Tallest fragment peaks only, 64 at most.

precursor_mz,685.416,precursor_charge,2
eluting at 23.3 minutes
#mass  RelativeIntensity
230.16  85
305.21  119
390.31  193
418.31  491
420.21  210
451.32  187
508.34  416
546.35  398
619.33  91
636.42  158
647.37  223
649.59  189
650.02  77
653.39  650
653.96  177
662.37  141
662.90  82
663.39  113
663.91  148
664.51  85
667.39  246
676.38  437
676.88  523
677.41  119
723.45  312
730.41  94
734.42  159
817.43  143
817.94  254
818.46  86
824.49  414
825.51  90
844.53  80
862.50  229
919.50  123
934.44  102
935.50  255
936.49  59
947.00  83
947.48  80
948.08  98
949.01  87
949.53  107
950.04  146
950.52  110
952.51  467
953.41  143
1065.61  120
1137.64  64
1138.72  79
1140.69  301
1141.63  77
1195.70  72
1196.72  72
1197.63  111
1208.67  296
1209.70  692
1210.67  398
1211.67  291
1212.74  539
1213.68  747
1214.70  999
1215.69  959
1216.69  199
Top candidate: [+304.2071]-LQTSQGK[+304.2071] [99%]
Modified residues: a TMTpro tag on the N-terminus and a TMTpro tag on K7
Molecular formula: C47[13C]14H106N12[15N]4O18
Monoisotopic mass: 1368.8222 Da
Backbone bonds with an ion: 6 of 6
From protein: Phosphatidylinositol 3,4,5-trisphosphate 5-phosphatase 1 (INPP5D, Q92835)
Protein positions: 853-859
Measured neutral mass: 1368.817 Da
Peaks accounted for: 451.32 is y1; 508.34 is y2; 636.42 is y3; 723.45 is y4; 824.49 is y5; 952.51 is y6; 418.31 is b1; 546.35 is b2; 647.37 is b3; 734.42 is b4; 862.50 is b5; 919.50 is b6; 935.50 is y6-NH3; 844.53 is b5-H2O; 390.31 is a1; 619.33 is a3 or y3-NH3; 676.88 is precursor-H2O^2; 825.51 is y5 13C; 936.49 is y6-NH3 13C; 953.41 is y6 13C

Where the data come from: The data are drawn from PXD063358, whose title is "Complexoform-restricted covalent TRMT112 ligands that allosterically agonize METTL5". Biological source: Homo sapiens. Proteolysis: trypsin. Fragmentation mode: CID. The fragment scans are low resolution (about ±0.5 m/z).